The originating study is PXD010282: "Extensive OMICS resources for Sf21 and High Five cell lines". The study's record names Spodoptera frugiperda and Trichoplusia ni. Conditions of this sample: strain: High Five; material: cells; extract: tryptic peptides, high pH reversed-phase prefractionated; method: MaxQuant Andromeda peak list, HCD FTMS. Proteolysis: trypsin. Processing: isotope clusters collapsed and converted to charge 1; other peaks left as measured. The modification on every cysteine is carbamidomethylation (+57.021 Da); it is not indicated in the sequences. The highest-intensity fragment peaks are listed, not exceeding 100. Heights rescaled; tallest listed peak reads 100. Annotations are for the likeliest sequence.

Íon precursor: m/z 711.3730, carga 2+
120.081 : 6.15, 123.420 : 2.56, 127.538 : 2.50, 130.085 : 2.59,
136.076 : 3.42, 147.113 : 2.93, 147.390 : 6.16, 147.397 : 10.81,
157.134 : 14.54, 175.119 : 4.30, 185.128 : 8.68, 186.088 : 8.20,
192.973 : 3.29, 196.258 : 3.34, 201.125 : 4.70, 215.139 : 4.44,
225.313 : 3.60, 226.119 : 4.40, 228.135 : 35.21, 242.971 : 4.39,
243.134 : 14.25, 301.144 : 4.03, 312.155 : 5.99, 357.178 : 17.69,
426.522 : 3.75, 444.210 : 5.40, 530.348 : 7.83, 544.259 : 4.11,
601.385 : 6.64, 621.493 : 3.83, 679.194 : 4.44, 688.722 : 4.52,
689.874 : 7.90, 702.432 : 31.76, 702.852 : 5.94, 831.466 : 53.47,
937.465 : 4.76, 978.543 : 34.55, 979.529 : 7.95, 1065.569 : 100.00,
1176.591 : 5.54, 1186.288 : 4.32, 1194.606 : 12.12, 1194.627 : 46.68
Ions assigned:
147.113 → y(1) +K
530.348 → y(4) +NLR
601.385 → y(5) +A
702.432 → y(6) +T
831.466 → y(7) +E
978.543 → y(8) +F
1065.569 → y(9) +S
1194.606 → y(10) +E
228.135 → b(2) +(+43.01)-AI
357.178 → b(3) +E
444.210 → b(4) +S
130.085 → y(1)-NH3
1176.591 → y(10)-H2O
702.852 → precursor-NH3 2+
186.088 → AN internal
215.139 → IE-CO internal
243.134 → IE internal
120.081 → Imm-F
Call: (+43.01)-AIESFETANLRK
Probability: 0.85
Alternative assignments: none of these 0.15
Modifications: carbamylation on the N-terminus | Elemental formula: C61H100N18O21 | Calculated mass: 1420.7310 Da | Explained intensity: 66% | Bonds covered: 8 of 11 | Neutral mass: 1420.731 Da | Order not shown by the fragments: A1-I2, N9-R11